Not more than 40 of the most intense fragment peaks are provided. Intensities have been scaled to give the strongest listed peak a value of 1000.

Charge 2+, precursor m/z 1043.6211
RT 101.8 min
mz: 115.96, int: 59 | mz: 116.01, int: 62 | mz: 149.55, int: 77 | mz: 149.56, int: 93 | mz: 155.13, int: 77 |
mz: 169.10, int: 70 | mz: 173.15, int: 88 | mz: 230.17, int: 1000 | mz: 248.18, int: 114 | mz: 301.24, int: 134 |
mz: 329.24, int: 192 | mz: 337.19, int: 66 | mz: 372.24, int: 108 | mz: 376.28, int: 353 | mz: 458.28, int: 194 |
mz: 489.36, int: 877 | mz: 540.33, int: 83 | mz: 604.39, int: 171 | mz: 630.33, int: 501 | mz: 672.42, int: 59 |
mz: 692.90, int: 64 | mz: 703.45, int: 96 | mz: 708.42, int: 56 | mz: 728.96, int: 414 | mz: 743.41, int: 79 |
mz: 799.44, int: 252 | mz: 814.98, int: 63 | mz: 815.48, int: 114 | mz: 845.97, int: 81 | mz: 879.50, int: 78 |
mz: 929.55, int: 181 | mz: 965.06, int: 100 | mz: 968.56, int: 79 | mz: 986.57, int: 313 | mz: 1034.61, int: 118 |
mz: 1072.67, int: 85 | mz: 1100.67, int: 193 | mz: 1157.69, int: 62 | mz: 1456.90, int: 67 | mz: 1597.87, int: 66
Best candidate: (+229.16)-VEGDLK(+229.16)GPEVDIK(+229.16) - 50%; or (+229.16)-VEGDLK(+229.16)GPEVDLK(+229.16) - 50%
Mass alone cannot separate the I and L versions.
Assigned peaks (best match): y1 at 376.28; y2 at 489.36; y3 at 604.39; y4 at 703.45; y6 at 929.55; y7 at 986.57; y8^2+ at 672.42; y9 at 1456.90; y9^2+ at 728.96; y11^2+ at 814.98; y12^2+ at 879.50; b1 at 329.24; b2 at 458.28; b4 at 630.33; b5 at 743.41; b6 at 1100.67; b7 at 1157.69; b11 at 1597.87; b11^2+ at 799.44; y7-18 at 968.56; a1 at 301.24; a6 at 1072.67; precursor-18^2+ at 1034.61; intact tag at 230.17; y11^2+ isotope at 815.48

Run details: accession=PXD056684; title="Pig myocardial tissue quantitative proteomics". The sample material stems from Sus scrofa domesticus. Digestion protease: trypsin. Instrument: Orbitrap Fusion (fragmentation by HCD).